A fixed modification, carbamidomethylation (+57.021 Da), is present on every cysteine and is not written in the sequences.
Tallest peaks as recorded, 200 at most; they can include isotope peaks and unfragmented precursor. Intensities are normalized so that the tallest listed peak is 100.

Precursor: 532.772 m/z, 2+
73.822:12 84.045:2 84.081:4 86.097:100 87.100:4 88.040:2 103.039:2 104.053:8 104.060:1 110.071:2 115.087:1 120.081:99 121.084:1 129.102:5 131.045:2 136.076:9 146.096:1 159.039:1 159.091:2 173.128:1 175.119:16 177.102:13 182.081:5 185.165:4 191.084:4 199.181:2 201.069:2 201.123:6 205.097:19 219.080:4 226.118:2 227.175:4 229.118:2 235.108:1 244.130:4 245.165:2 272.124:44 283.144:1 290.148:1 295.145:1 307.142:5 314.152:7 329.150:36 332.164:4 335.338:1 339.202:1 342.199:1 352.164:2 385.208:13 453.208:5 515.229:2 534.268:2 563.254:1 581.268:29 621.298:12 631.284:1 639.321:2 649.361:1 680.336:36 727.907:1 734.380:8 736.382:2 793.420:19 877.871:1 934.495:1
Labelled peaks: y1 (175.119); y2 (290.148); y3 (453.208); y4 (581.268); y5 (680.336); y6 (793.420); b1 (159.039); b2 (272.124); b3 (385.208); y4-H2O (563.254); a1 (131.045); a2 (244.130); internal IL-CO (199.181); internal IL (227.175); immonium Q-NH3 (84.045); immonium L/I (86.097); immonium D (88.040); immonium Y (136.076); immonium L/I+i (87.100)
Candidate sequences: {"(+43.01)-DILVQYDR": "fairly confident, 85%"}
PTMs: carbamylation on the N-terminus; Explained intensity: 50%; Bonds covered: 7 of 7; From protein: Small ribosomal subunit protein uS9 (NEMVEDRAFT_v1g245162, A7SGN4); Position in protein: 105-112; Organism: Nematostella vectensis; Order not shown by the fragments: none

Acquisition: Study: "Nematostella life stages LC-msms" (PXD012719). Taxonomy: Nematostella vectensis. The peptides result from digestion with trypsin. Acquisition instrument: Q Exactive. Fragment peaks have been charge-reduced to 1+ wherever their charge could be determined.